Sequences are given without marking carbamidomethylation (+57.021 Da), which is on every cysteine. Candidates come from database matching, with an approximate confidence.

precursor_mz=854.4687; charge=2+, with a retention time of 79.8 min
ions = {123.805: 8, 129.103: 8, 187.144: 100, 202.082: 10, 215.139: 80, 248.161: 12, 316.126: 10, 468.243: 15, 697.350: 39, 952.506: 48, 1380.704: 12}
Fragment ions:
129.103 → y1-H2O
187.144 → a2
202.082 → internal SN
215.139 → b2
248.161 → y2
316.126 → internal SNN
468.243 → y4
697.350 → y6
952.506 → y9
1380.704 → y13
Leading candidate: TLISNNIVGVTQGYTK
Match confidence: fairly confident
Alternatives: n/a
Modifications: none; Monoisotopic mass: 1706.9203 Da

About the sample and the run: Source organism: Microbacterium sp. LEw-1055. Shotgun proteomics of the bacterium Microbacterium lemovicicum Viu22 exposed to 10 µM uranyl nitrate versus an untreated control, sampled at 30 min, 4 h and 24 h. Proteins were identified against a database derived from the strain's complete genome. Enzyme: trypsin. The peptides were measured on Q Exactive HF.